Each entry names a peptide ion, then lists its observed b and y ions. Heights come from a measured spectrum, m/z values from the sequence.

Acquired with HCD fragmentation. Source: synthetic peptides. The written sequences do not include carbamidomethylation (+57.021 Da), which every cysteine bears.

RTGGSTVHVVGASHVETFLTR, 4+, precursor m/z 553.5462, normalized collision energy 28
158.092	1	b(3)(2+)
175.119	6	y(1)
276.167	2	y(2)
389.251	4	y(3)
398.707	75	b(8)(2+)
433.243	2	y(7)(2+)
448.241	35	b(9)(2+)
449.569	35	b(14)(3+)
459.231	3	b(5)
482.592	14	b(15)(3+)
497.775	13	b(10)(2+)
501.772	8	y(8)(2+)
518.279	37	y(14)(3+)
525.606	20	b(16)(3+)
526.286	14	b(11)(2+)
536.319	10	y(4)
545.288	11	y(9)(2+)
551.302	7	y(15)(3+)
559.289	9	b(17)(3+)
560.279	16	b(6)
561.804	9	b(12)(2+)
580.807	3	y(10)(2+)
605.320	24	b(13)(2+)
609.317	28	y(11)(2+)
637.367	32	y(5)
658.852	61	y(12)(2+)
659.347	100	b(7)
673.850	14	b(14)(2+)
685.692	2	y(20)(3+)
708.386	41	y(13)(2+)
723.384	1	b(15)(2+)
766.409	60	y(6)
776.915	10	y(14)(2+)
796.406	6	b(8)
865.478	24	y(7)
1002.537	3	y(8)
1089.569	3	y(9)
1209.633	1	b(13)
1217.627	2	y(11)
1316.696	2	y(12)

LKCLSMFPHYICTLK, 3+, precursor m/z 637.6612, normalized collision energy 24
147.113	9	y(1)
242.186	21	b(2)
258.154	1	b(4)(2+)
260.197	2	y(2)
402.217	7	b(3)
467.744	4	y(7)(2+)
515.301	4	b(4)
516.271	14	y(8)(2+)
521.275	2	y(4)
557.780	4	b(9)(2+)
589.805	4	y(9)(2+)
634.359	4	y(5)
655.325	2	y(10)(2+)
698.841	19	y(11)(2+)
733.374	2	b(6)
755.383	20	y(12)(2+)
797.423	9	y(6)
826.393	6	b(13)(2+)
835.399	100	y(13)(2+)
880.442	5	b(7)
882.935	5	b(14)(2+)
899.446	2	y(14)(2+)
934.482	12	y(7)
1031.534	16	y(8)
1178.603	2	y(9)

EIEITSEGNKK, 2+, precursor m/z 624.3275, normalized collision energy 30
147.113	20	y(1)
243.134	34	b(2)
275.208	7	y(2)
372.177	43	b(3)
382.201	5	y(7)(2+)
438.743	8	y(8)(2+)
446.272	15	y(4)
485.261	10	b(4)
503.264	30	y(9)(2+)
551.275	4	b(10)(2+)
559.806	9	y(10)(2+)
575.315	7	y(5)
662.347	34	y(6)
763.394	100	y(7)
876.479	45	y(8)
1005.521	57	y(9)

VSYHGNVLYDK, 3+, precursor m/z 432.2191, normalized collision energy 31
147.113	41	y(1)
187.108	7	b(2)
262.140	38	y(2)
269.647	2	y(4)(2+)
425.203	41	y(3)
473.243	100	y(8)(2+)
538.287	24	y(4)
554.775	14	y(9)(2+)
598.291	66	y(10)(2+)
637.356	3	y(5)
658.294	24	b(6)
751.398	7	y(6)
757.363	9	b(7)
808.420	42	y(7)
945.479	14	y(8)

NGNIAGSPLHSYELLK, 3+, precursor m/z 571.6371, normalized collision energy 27
147.113	4	y(1)
172.072	12	b(2)
260.197	2	y(2)
286.115	19	b(3)
373.281	2	y(3)
399.199	8	b(4)
445.243	3	y(7)(2+)
470.236	1	b(5)
501.785	1	y(8)(2+)
502.324	1	y(4)
550.311	17	y(9)(2+)
593.827	7	y(10)(2+)
622.338	47	y(11)(2+)
657.856	100	y(12)(2+)
665.387	1	y(5)
670.815	1	b(13)(2+)
714.398	30	y(13)(2+)
727.357	1	b(14)(2+)
752.419	5	y(6)
771.420	9	y(14)(2+)
799.930	6	y(15)(2+)
889.478	4	y(7)
1002.562	1	y(8)
1099.615	4	y(9)
1186.647	1	y(10)
1243.668	2	y(11)
1314.705	1	y(12)

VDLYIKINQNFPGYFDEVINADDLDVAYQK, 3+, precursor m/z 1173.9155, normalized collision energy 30
147.113	18	y(1)
215.103	23	b(2)
275.171	36	y(2)
328.187	48	b(3)
438.235	63	y(3)
491.250	45	b(4)
509.272	100	y(4)
604.334	38	b(5)
608.340	58	y(5)
674.867	11	b(11)(2+)
723.367	35	y(6)
836.451	27	y(7)
845.513	27	b(7)
951.478	23	y(8)
959.556	13	b(8)
1066.505	54	y(9)
1086.510	10	y(19)(2+)
1137.542	57	y(10)
1251.585	95	y(11)
1348.726	52	b(11)
1364.669	75	y(12)
1463.738	19	y(13)
1665.864	15	b(14)
1707.807	13	y(15)

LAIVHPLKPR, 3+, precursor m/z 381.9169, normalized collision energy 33
175.119	14	y(1)
185.128	18	b(2)
272.172	10	y(2)
298.213	1	b(3)
305.705	18	y(5)(2+)
374.235	34	y(6)(2+)
400.267	5	y(3)
423.769	6	y(7)(2+)
480.311	10	y(8)(2+)
513.351	6	y(4)
515.830	24	y(9)(2+)
610.404	100	y(5)
747.462	14	y(6)
846.531	5	y(7)

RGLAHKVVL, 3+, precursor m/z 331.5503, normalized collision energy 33
132.102	41	y(1)
214.130	19	b(2)
231.170	4	y(2)
268.159	15	b(5)(2+)
298.200	1	y(5)(2+)
327.214	41	b(3)
332.206	100	b(6)(2+)
381.740	64	b(7)(2+)
398.251	65	b(4)
431.275	4	b(8)(2+)
458.334	3	y(4)
535.310	67	b(5)
663.405	12	b(6)
762.473	3	b(7)

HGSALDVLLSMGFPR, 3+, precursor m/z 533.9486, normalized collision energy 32
175.119	5	y(1)
195.088	3	b(2)
272.172	13	y(2)
282.120	2	b(3)
291.138	5	b(6)(2+)
304.155	2	y(5)(2+)
340.672	12	b(7)(2+)
353.157	4	b(4)
397.214	14	b(8)(2+)
404.213	1	y(7)(2+)
419.240	8	y(3)
453.756	2	b(9)(2+)
466.241	6	b(5)
476.262	67	y(4)
497.272	4	b(10)(2+)
581.268	57	b(6)
607.302	34	y(5)
680.336	96	b(7)
694.334	100	y(6)
793.420	56	b(8)
807.418	43	y(7)
906.504	4	b(9)
920.502	7	y(8)
993.536	3	b(10)

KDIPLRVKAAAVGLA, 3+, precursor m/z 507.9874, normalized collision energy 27
203.139	6	y(2)
244.129	7	b(2)
357.213	20	b(3)
478.306	38	y(10)(2+)
546.848	18	b(10)(2+)
582.367	9	b(11)(2+)
583.374	10	y(12)(2+)
631.901	27	b(12)(2+)
639.916	9	y(13)(2+)
660.411	100	b(13)(2+)
697.430	27	y(14)(2+)
716.954	35	b(14)(2+)